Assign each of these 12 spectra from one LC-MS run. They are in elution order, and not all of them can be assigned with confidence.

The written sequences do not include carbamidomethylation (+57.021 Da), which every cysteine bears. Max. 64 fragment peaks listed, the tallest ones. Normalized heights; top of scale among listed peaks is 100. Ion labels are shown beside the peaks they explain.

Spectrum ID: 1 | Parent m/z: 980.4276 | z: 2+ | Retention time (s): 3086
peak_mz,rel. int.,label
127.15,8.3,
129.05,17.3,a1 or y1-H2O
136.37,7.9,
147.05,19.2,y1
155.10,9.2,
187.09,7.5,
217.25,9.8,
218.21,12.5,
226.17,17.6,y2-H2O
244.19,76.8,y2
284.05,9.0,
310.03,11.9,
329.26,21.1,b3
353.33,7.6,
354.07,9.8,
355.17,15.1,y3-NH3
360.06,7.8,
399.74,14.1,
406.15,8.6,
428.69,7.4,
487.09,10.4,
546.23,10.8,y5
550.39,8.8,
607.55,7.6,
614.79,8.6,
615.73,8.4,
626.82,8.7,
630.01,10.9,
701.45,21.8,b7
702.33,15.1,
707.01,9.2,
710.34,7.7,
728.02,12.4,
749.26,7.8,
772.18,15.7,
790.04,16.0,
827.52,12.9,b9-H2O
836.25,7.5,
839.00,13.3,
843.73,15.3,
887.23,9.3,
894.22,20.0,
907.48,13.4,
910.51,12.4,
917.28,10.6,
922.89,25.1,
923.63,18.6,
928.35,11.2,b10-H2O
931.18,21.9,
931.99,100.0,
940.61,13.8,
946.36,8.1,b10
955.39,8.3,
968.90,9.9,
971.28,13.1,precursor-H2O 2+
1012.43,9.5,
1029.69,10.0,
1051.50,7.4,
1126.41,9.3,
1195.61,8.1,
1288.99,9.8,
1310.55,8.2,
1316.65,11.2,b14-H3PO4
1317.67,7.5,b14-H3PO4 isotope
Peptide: RGDITSAGSTS(ph)GEDSSQPK
Conf.: tentative, 60%
Not ruled out: RGDITSAGS(ph)TSGEDSSQPK - doubtful, 20%; RGDITSAGST(ph)SGEDSSQPK - doubtful, 10%; RGDITSAGSTSGEDS(ph)SQPK - doubtful, 5%
These differ only in where the modification sits.

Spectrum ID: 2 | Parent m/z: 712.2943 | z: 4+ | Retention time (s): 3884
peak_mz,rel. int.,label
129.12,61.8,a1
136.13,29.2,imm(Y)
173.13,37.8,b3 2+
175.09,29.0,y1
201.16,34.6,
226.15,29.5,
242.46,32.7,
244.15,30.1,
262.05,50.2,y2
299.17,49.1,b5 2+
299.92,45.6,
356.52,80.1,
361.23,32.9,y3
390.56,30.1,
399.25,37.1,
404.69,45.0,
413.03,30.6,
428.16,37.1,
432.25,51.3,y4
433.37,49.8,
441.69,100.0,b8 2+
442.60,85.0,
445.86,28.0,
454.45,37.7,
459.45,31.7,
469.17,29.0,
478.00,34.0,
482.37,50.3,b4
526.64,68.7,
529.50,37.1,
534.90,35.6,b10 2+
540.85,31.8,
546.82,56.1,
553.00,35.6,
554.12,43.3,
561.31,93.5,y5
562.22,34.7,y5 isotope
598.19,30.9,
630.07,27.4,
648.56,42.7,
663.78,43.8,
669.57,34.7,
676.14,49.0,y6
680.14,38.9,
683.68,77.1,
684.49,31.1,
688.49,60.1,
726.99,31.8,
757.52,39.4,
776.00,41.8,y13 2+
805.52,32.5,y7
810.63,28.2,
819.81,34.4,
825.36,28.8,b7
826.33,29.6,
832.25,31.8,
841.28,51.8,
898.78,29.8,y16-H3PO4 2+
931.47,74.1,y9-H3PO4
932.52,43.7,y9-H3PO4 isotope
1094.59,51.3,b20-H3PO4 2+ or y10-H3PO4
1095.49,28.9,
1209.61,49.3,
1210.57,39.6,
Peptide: RGMHDNNGADLDDKDYGS(ph)EDEAVSR
Conf.: fairly confident, 95%

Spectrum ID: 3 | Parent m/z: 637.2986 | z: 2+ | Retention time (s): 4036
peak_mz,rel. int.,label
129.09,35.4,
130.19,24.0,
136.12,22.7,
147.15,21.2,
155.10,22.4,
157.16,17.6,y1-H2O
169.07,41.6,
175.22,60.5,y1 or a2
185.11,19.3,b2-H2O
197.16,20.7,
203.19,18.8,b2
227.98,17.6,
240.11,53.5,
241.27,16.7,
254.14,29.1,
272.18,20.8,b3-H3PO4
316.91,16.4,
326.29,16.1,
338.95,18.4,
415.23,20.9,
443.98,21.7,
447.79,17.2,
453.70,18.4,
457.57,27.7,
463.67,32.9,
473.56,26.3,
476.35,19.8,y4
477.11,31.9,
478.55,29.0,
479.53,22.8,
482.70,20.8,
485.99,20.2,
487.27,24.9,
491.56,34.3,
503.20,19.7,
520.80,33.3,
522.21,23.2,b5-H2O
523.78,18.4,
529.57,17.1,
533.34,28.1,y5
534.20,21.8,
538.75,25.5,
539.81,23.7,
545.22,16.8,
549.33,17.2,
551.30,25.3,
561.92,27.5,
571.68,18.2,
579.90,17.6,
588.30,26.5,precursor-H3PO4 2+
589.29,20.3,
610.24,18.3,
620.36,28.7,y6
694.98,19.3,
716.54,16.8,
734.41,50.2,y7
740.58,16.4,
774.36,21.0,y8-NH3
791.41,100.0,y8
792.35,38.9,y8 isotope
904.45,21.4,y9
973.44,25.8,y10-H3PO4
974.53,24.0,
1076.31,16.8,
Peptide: TTS(ph)LGNSGSTIR
Conf.: fairly confident, 95%

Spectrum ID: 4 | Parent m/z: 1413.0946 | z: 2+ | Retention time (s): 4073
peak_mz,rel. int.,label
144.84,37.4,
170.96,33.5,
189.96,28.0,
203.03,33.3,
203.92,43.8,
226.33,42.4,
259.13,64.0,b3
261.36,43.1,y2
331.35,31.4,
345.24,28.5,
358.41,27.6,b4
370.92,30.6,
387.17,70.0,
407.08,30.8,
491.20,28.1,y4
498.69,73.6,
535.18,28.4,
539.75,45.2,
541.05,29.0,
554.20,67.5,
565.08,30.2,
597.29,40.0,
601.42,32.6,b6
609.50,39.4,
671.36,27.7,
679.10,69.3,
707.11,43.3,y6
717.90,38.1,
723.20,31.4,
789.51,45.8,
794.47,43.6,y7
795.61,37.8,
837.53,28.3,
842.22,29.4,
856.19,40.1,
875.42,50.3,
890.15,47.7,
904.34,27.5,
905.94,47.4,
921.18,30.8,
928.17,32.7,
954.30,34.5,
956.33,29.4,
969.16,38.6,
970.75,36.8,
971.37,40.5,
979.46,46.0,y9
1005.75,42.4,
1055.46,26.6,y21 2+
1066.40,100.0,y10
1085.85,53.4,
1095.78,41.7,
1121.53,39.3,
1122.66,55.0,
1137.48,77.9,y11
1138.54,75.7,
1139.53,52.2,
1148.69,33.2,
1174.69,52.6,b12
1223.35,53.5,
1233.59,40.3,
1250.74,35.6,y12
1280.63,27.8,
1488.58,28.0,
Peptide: SNGVQDDGGDNDNDATIASANSESTENK
Conf.: fairly confident, 90%

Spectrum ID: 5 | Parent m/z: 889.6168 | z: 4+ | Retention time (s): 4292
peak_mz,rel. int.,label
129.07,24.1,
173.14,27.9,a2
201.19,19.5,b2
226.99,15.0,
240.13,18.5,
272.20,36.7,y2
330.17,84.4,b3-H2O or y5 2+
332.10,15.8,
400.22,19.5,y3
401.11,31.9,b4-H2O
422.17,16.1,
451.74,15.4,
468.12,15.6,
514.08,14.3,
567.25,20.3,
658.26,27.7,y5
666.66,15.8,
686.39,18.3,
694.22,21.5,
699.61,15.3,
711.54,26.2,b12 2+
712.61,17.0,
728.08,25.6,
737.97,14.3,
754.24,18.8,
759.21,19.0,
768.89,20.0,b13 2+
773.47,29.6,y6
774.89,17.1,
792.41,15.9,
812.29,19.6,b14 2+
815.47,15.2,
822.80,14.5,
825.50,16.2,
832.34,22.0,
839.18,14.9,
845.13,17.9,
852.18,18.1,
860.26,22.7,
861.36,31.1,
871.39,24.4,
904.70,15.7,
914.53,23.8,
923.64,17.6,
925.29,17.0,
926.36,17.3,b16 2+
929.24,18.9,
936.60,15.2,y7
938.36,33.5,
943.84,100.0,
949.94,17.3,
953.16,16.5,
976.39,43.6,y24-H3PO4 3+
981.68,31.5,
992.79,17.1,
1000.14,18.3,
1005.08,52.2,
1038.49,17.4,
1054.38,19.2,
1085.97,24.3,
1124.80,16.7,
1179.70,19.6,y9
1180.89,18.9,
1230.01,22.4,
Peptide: EAM(ox)AIS(ph)EHNVKDDSDLS(ph)DKDNEYDEEKPR
Conf.: tentative, 45%
Not ruled out: EAM(ox)AISEHNVKDDS(ph)DLS(ph)DKDNEYDEEKPR - tentative, 45%; EAM(ox)AIS(ph)EHNVKDDS(ph)DLSDKDNEYDEEKPR - doubtful, 10%
These differ only in where the modification sits.

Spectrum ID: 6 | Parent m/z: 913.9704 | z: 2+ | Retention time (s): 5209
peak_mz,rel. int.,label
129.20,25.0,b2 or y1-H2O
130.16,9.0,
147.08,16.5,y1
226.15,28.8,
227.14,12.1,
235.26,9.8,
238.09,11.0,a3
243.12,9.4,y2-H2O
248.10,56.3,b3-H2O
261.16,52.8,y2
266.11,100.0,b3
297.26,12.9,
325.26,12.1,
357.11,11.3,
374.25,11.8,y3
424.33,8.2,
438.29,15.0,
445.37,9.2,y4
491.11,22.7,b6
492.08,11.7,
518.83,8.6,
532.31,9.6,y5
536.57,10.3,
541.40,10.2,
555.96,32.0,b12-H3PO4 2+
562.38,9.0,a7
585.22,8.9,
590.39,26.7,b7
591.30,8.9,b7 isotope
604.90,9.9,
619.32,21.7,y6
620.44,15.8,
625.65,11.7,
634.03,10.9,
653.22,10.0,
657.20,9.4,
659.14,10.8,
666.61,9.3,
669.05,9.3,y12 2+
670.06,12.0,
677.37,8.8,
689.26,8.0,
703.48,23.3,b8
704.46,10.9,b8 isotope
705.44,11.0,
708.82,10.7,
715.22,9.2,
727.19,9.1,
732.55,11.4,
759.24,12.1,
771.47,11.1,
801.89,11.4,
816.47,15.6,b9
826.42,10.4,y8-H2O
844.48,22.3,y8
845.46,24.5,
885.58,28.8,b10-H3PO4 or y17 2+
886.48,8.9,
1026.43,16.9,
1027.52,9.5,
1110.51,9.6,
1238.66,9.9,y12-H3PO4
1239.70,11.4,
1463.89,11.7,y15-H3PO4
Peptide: GAHPGAVLLS(ph)PQSSAINK
Conf.: confident, 99%

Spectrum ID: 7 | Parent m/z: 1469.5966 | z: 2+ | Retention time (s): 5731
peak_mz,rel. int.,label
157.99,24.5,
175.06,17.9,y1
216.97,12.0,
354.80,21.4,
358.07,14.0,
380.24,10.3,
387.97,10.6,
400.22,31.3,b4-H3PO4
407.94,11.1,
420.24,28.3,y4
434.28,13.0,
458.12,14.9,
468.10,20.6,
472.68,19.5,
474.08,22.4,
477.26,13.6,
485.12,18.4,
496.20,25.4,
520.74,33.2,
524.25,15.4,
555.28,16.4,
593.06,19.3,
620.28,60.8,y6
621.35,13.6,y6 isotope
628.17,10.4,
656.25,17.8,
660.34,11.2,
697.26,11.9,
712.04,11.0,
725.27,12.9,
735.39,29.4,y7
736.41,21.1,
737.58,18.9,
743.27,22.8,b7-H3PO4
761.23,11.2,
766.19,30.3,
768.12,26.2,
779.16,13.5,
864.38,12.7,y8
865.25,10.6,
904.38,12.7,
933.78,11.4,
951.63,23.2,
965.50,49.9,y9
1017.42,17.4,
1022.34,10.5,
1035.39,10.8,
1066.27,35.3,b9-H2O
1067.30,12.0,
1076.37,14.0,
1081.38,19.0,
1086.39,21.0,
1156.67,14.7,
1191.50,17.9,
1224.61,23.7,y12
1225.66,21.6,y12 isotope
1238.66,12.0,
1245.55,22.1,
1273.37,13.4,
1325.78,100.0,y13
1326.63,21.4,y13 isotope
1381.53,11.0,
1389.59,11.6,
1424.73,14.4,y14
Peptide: SNES(ph)LDDNEEEDGVTGTTTEDVTGTSR
Conf.: tentative, 50%
Not ruled out: S(ph)NESLDDNEEEDGVTGTTTEDVTGTSR - tentative, 50%
These differ only in where the modification sits.

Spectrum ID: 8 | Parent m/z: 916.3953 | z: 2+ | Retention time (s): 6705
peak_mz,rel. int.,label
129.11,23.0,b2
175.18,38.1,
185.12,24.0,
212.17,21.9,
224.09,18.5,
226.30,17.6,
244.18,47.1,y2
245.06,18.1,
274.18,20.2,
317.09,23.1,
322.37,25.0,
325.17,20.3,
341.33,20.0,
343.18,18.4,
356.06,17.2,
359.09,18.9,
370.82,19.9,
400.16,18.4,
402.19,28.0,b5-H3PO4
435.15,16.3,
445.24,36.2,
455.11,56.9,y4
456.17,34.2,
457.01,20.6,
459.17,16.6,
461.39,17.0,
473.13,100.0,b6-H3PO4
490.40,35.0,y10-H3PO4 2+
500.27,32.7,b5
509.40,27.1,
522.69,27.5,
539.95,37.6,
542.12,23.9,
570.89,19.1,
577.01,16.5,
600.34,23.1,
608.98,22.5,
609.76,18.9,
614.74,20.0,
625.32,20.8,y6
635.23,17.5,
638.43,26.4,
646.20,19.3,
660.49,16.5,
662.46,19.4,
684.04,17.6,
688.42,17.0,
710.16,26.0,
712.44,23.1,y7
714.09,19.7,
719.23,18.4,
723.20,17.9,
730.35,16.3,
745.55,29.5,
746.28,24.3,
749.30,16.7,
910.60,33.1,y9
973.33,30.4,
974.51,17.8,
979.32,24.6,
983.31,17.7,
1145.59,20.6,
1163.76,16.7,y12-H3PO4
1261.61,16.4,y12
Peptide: AGS(ph)FGAPSS(ph)PTSGIPNPK
Conf.: fairly confident, 85%
Not ruled out: AGS(ph)FGAPS(ph)SPTSGIPNPK - doubtful, 10%
These differ only in where the modification sits.

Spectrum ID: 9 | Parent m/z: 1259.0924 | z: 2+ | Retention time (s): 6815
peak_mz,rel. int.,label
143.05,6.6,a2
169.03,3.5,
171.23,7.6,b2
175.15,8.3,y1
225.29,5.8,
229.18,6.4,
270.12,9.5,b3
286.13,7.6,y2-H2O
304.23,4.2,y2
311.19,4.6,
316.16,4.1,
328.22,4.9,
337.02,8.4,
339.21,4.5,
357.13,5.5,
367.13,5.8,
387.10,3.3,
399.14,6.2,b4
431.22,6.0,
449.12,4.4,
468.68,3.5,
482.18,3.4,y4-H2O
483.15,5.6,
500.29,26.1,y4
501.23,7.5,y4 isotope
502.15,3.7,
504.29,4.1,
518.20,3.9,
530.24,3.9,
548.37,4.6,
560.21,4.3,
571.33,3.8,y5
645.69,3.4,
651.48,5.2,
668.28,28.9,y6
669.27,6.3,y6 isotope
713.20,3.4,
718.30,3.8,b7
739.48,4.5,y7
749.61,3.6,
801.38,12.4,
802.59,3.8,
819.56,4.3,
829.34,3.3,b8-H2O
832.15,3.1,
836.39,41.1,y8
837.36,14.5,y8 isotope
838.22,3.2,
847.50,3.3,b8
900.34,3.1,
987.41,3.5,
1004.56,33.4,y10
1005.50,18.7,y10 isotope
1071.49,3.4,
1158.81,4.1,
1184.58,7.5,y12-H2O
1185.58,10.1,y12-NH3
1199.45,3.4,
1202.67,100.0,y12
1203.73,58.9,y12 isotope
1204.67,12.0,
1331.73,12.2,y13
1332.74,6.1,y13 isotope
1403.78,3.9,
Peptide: AVVEGFDET(ph)SAEPTPAPAPAPVER
Conf.: tentative, 50%
Not ruled out: AVVEGFDETS(ph)AEPTPAPAPAPVER - tentative, 45%
These differ only in where the modification sits.

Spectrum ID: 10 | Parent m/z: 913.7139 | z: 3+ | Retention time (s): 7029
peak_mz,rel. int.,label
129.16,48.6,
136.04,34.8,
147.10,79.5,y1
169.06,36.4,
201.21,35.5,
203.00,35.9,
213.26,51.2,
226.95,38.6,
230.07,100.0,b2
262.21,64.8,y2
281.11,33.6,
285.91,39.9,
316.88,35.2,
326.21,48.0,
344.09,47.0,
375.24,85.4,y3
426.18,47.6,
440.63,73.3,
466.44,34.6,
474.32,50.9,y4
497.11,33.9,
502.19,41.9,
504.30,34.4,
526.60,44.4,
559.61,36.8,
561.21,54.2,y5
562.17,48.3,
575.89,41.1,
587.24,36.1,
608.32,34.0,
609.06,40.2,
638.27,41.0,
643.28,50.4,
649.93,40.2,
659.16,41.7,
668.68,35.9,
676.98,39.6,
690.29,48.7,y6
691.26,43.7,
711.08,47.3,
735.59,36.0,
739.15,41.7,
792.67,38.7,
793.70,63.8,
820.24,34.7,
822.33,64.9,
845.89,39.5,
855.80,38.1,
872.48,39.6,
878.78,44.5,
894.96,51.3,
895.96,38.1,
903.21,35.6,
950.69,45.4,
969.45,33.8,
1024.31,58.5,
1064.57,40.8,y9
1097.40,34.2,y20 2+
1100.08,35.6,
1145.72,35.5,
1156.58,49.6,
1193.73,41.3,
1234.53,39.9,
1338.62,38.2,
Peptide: NDSNDDNNGNNNNDASNLM(ox)ESVLDK
Conf.: confident, 99%

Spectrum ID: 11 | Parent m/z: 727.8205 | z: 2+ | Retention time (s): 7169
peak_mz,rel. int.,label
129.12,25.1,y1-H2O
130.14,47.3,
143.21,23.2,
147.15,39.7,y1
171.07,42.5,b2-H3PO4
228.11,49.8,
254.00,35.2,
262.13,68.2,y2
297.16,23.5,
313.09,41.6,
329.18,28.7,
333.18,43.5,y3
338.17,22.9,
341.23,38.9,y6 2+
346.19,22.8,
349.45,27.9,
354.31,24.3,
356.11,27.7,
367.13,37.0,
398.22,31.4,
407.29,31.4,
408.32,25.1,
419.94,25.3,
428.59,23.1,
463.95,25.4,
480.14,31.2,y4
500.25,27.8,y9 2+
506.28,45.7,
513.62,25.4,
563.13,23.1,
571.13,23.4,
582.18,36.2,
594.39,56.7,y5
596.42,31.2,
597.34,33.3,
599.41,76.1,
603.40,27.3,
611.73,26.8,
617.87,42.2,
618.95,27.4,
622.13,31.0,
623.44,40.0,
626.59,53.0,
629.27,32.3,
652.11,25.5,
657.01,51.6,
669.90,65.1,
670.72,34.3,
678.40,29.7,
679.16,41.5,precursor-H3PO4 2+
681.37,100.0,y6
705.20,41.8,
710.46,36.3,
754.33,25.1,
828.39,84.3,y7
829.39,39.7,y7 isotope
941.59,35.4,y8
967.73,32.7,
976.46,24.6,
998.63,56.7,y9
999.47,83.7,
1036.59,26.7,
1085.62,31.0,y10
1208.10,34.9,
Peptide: S(ph)TTSGLFSNFADK
Conf.: tentative, 50%
Not ruled out: ST(ph)TSGLFSNFADK - tentative, 40%; STT(ph)SGLFSNFADK - doubtful, 5%
These differ only in where the modification sits.

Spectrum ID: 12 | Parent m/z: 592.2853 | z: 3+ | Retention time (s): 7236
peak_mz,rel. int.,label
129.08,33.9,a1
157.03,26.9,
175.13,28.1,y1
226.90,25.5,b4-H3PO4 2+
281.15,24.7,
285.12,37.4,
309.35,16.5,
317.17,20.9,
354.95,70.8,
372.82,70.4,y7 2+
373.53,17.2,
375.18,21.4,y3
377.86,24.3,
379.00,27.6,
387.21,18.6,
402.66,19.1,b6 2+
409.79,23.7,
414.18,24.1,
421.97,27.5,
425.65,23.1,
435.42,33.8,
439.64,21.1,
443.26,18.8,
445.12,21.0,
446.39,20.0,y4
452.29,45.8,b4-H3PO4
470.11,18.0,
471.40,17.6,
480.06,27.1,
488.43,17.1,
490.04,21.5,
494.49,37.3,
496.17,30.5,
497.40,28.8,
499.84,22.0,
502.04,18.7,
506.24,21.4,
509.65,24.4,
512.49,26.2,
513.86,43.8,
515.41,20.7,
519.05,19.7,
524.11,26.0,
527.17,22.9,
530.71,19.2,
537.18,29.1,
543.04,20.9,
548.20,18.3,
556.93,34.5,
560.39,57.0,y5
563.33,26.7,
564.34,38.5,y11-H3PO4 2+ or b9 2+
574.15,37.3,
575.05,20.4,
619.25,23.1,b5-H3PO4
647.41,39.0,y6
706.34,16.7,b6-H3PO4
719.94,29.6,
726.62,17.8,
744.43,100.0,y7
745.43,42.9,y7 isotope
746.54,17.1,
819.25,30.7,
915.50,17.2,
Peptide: RLS(ph)IS(ph)SLNPSNALSR
Conf.: tentative, 45%
Not ruled out: RLS(ph)ISS(ph)LNPSNALSR - doubtful, 35%; RLSIS(ph)S(ph)LNPSNALSR - doubtful, 15%
These differ only in where the modification sits.

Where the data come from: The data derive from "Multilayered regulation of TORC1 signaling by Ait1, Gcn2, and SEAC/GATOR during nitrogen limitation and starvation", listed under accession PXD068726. The sample comes from Saccharomyces cerevisiae. The proteins were cleaved with trypsin. Mass spectrometer: Orbitrap Fusion Lumos. MS2 resolution: low (0.5 m/z tolerance).